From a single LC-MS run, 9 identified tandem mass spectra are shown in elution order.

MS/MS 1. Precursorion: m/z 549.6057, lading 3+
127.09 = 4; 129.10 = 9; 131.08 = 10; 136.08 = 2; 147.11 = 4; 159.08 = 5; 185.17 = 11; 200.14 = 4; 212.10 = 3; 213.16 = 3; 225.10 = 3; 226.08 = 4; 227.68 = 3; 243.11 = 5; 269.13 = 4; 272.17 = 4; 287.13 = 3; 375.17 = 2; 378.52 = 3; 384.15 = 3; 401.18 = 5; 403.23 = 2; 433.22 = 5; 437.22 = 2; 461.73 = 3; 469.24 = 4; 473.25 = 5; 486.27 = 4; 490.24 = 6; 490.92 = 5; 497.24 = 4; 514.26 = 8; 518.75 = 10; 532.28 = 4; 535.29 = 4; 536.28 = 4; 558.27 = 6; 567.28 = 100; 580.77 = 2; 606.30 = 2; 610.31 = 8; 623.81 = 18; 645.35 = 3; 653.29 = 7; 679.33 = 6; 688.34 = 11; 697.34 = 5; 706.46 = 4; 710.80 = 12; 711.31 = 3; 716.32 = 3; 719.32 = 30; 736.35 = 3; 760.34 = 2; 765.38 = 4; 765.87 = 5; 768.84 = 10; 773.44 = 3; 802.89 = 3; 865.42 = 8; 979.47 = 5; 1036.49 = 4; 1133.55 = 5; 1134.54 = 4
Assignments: y2+ (272.17) | y4+ (473.25) | y5+ (610.31) | y6+ (697.34) | y8+ (865.42) | y8++ (433.22) | y9++ (461.73) | y10+ (979.47) | y10++ (490.24) | y11+ (1036.49) | y11++ (518.75) | y12+ (1133.55) | y12++ (567.28) | y13++ (623.81) | b2+ (159.08) | b3+ (287.13) | b4+ (401.18) | b5+ (514.26) | y6-H2O+ (679.33) | y12-H2O++ (558.27) | y15-NH3++ (736.35) | b3-H2O+ (269.13) | b4-NH3+ (384.15) | b5-NH3+ (497.24) | a2+ (131.08) | a5+ (486.27) | int(NP) (212.10) | int(SH) (225.10) | int(QN) (243.11)
Top candidate: SAQNLPGGGPASHSNPR
How sure: 99%
Alternatives: nothing close
Precursor mass error: +1.9 ppm; Bonds covered: 12 of 16; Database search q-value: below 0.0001; Measured neutral mass: 1645.795 Da

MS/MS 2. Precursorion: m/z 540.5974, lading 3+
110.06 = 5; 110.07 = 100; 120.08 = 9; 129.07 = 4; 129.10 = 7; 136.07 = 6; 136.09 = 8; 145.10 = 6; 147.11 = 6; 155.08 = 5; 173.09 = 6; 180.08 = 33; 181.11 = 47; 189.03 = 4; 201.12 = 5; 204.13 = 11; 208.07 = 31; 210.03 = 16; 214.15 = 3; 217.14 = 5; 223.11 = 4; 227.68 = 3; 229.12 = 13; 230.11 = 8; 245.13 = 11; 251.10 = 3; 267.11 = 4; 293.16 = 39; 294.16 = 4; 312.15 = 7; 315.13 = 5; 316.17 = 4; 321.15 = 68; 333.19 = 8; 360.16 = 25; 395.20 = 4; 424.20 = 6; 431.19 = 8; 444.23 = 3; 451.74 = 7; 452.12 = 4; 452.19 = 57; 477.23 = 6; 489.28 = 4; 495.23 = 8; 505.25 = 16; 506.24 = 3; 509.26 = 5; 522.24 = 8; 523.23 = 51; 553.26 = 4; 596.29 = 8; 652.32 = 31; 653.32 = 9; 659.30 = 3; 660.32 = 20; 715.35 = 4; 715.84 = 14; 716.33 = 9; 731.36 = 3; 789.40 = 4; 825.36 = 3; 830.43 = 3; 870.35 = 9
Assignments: y1+ (147.11) | y2+ (204.13) | y4+ (489.28) | y6+ (789.40) | y6++ (395.20) | y7++ (451.74) | y8++ (509.26) | y10++ (596.29) | y12++ (660.32) | b2+ (173.09) | b12++ (659.30) | y1-H2O+ (129.10) | y13-H2O++ (715.35) | y13-NH3++ (715.84) | b2-H2O+ (155.08) | a2+ (145.10) | Imm-H (110.07) | Imm-Y (136.07)
Top candidate: ATQGASSDLHYWVGK
How sure: 99%
Alternatives: nothing close
Precursor mass error: -2.2 ppm; Bonds covered: 10 of 14; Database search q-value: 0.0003; Measured neutral mass: 1618.770 Da

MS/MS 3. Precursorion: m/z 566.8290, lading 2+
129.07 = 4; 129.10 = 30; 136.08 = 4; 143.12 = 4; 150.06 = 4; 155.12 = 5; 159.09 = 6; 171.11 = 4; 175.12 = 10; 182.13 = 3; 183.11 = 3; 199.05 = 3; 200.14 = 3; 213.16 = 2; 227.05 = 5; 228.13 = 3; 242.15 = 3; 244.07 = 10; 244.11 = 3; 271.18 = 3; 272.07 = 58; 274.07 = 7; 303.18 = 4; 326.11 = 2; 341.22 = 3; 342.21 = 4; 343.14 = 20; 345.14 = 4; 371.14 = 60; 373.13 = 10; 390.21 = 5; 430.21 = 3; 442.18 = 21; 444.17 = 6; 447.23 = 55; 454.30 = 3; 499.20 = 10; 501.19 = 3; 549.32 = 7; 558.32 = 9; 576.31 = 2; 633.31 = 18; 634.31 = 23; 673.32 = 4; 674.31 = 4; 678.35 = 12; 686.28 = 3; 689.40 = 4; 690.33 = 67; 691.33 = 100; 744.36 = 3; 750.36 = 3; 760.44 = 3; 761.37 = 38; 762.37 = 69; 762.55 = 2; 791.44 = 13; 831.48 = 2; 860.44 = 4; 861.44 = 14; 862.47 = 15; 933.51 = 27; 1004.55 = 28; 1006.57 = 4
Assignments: y1+ (175.12) | y4+ (549.32) | y5+ (678.35) | y6+ (791.44) | y7+ (862.47) | y8+ (933.51) | y9+ (1004.55) | b2+ (200.14) | b3+ (271.18) | b4+ (342.21) | b2-H2O+ (182.13) | b2-NH3+ (183.11) | precursor-NH3++ (558.32)
Top candidate: KAAALEFLNR
How sure: 99%
Alternatives: nothing close
Precursor mass error: +3.0 ppm; Bonds covered: 7 of 9; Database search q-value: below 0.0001; Measured neutral mass: 1131.643 Da

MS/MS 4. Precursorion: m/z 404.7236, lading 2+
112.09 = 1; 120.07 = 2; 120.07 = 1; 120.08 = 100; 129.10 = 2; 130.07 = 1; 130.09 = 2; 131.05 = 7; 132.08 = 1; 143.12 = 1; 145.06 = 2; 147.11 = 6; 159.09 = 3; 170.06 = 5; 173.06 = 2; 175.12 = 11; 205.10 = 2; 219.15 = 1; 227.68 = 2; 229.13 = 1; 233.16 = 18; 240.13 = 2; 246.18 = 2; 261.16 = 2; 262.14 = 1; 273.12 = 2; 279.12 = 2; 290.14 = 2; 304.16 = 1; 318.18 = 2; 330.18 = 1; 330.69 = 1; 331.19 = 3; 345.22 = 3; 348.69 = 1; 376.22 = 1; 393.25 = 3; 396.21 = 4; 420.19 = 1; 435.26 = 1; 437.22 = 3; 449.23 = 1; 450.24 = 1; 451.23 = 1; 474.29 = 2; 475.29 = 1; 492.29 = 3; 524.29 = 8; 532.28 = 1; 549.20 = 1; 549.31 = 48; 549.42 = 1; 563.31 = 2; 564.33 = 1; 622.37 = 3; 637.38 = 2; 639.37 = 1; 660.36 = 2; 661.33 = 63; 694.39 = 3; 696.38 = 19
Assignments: y1+ (147.11) | y2+ (246.18) | y3+ (393.25) | y4+ (524.29) | y5+ (637.38) | y6+ (694.39) | y1-H2O+ (129.10) | y1-NH3+ (130.09) | y3-NH3+ (376.22) | precursor-NH3++ (396.21) | Imm-F (120.08)
Top candidate: NGLMFVK
How sure: 99%
Alternatives: nothing close
Precursor mass error: +1.7 ppm; Bonds covered: 6 of 6; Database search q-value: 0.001; Measured neutral mass: 807.433 Da

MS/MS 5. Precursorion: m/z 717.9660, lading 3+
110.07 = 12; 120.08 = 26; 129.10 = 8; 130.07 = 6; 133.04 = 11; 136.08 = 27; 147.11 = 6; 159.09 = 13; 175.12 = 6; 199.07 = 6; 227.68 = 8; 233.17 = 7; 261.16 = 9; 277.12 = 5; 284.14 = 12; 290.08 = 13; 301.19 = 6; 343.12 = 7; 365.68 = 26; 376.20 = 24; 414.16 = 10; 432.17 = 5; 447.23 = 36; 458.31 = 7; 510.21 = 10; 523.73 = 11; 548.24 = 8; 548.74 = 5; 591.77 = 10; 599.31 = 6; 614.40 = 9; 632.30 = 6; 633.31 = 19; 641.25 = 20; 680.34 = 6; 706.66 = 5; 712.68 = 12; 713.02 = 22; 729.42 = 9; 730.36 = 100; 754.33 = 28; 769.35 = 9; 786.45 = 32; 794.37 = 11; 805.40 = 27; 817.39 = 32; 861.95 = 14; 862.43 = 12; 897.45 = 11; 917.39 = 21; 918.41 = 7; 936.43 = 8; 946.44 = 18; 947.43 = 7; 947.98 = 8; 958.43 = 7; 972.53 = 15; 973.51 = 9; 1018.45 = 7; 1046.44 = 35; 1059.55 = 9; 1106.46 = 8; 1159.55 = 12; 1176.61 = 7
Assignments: y1+ (175.12) | y4+ (376.20) | y5+ (447.23) | y6+ (633.31) | y7+ (730.36) | y7++ (365.68) | y8+ (817.39) | y9+ (946.44) | y10+ (1106.46) | b4+ (510.21) | b5+ (641.25) | b6+ (754.33) | b7+ (917.39) | b8+ (1046.44) | b8++ (523.73) | a8+ (1018.45) | int(PW) (284.14) | int(EC[Carbamidomethyl]) (290.08) | Imm-H (110.07) | Imm-C(cam) (133.04) | Imm-Y (136.08) | Imm-W (159.09)
Top candidate: ADHWMLYEC[Carbamidomethyl]ESPWAGGSR
How sure: 90%
Alternatives: nothing close
Precursor mass error: -8.2 ppm; Bonds covered: 12 of 17; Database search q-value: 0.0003; Measured neutral mass: 2150.876 Da

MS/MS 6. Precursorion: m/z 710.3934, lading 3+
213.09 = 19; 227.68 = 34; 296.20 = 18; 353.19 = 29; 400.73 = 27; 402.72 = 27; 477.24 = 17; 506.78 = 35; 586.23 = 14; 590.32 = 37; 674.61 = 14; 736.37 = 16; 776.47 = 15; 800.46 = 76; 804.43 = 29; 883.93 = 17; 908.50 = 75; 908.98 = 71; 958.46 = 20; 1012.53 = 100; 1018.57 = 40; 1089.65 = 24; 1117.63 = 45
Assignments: y4+ (477.24) | y5+ (590.32) | y7+ (800.46) | y7++ (400.73) | y9+ (1012.53) | y9++ (506.78) | y16++ (908.50) | b9+ (1018.57) | b10+ (1117.63) | b3-H2O+ (296.20) | int(PD) (213.09)
Top candidate: LSLPPREPQVPDPLLSSQR
How sure: 90%
Alternatives: nothing close
Precursor mass error: -2.7 ppm; Bonds covered: 6 of 18; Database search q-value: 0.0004; Measured neutral mass: 2128.158 Da

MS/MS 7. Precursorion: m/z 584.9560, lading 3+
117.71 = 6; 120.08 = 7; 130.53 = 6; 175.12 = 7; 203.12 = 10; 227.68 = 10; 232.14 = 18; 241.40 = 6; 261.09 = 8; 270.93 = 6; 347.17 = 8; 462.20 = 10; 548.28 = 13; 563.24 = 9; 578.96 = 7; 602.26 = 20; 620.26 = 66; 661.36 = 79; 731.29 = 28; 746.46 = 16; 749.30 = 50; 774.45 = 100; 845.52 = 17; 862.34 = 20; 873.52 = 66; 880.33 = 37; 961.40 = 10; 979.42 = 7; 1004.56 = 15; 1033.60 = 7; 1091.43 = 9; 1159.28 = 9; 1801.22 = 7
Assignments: y1+ (175.12) | y2+ (232.14) | y3+ (347.17) | y4+ (462.20) | y5+ (563.24) | y6+ (620.26) | y7+ (749.30) | y8+ (880.33) | y9+ (979.42) | b4+ (548.28) | b5+ (661.36) | b6+ (774.45) | b7+ (873.52) | b8+ (1004.56) | y6-H2O+ (602.26) | y7-H2O+ (731.29) | y8-H2O+ (862.34) | y9-H2O+ (961.40) | a7+ (845.52) | precursor-H2O+++ (578.96) | int(ME) (261.09)
Top candidate: RDYLLLVMEGTDDGR
How sure: 99%
Alternatives: nothing close
Precursor mass error: -2.9 ppm; Bonds covered: 11 of 14; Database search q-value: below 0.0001; Measured neutral mass: 1751.846 Da

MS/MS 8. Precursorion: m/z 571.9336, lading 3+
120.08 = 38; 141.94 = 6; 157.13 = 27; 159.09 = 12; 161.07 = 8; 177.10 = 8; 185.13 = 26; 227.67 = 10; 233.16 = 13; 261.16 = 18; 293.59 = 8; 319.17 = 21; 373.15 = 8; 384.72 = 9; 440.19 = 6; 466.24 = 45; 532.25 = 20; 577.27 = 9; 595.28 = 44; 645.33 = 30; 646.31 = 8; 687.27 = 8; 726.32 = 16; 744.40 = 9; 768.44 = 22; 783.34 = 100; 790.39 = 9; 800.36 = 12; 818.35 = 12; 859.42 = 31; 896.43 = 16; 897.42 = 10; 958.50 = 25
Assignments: y3+ (319.17) | y4+ (466.24) | y5+ (595.28) | y6+ (726.32) | y7+ (783.34) | y8+ (896.43) | b7+ (818.35) | y5-H2O+ (577.27) | b6-H2O+ (687.27) | b7-H2O+ (800.36) | Imm-F (120.08) | Imm-W (159.09)
Top candidate: WTSQDSLLGMEFSGR
How sure: 90%
Alternatives: nothing close
Precursor mass error: -2.2 ppm; Bonds covered: 6 of 14; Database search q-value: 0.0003; Measured neutral mass: 1712.779 Da

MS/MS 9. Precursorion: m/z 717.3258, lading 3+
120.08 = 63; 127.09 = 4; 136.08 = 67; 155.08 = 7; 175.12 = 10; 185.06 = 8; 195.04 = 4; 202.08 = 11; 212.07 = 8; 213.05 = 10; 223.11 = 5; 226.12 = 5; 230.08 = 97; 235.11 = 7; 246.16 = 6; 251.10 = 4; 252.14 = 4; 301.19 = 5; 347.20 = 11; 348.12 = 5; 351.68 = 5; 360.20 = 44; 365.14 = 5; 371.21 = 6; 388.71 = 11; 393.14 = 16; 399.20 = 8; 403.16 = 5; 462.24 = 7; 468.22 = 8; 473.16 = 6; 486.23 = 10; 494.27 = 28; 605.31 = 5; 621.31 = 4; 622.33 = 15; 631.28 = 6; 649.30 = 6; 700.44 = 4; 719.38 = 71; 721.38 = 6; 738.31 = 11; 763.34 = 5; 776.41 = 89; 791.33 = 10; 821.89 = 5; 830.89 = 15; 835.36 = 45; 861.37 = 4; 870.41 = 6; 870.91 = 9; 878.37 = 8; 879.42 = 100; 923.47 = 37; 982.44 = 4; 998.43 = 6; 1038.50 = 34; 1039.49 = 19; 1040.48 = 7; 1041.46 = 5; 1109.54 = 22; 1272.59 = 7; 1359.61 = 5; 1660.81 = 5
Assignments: y1+ (175.12) | y2+ (246.16) | y3+ (347.20) | y4+ (494.27) | y5+ (622.33) | y6+ (719.38) | y6++ (360.20) | y7+ (776.41) | y7++ (388.71) | y8+ (923.47) | y8++ (462.24) | y9+ (1038.50) | y10+ (1109.54) | y11+ (1272.59) | y15++ (830.89) | y16++ (879.42) | b2+ (230.08) | b3+ (393.14) | b7+ (791.33) | b8+ (878.37) | y5-NH3+ (605.31) | y6-NH3++ (351.68) | y15-H2O++ (821.89) | y16-H2O++ (870.41) | b2-H2O+ (212.07) | b2-NH3+ (213.05) | b4-NH3+ (473.16) | a2+ (202.08) | a3+ (365.14) | a7+ (763.34) | int(PG-CO) (127.09) | int(PG) (155.08) | int(SY-CO) (223.11) | int(PQ) (226.12) | int(FS) (235.11) | int(SY) (251.10) | int(PPG) (252.14) | int(PPGF) (399.20) | int(PPGFS) (486.23) | int(PPGFSY) (649.30) | Imm-F (120.08) | Imm-Y (136.08) | y16-H2O++ isotope (870.91)
Top candidate: DNYPPGFSYADFGPQFTAR
How sure: 99%
Alternatives: nothing close
Precursor mass error: +0.7 ppm; Bonds covered: 15 of 18; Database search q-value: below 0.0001; Measured neutral mass: 2148.956 Da

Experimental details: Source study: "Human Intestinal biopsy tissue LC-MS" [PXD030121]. The sample comes from Homo sapiens. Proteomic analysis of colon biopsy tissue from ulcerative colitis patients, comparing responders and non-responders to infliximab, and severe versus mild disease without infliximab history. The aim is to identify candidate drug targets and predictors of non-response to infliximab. Recorded for this sample: material: colon biopsy tissue; clinical group: severe ulcerative colitis; treatment: none (no infliximab history). Proteolysis: trypsin. The instrument in this experiment was Orbitrap Exploris 480; ions were fragmented by HCD.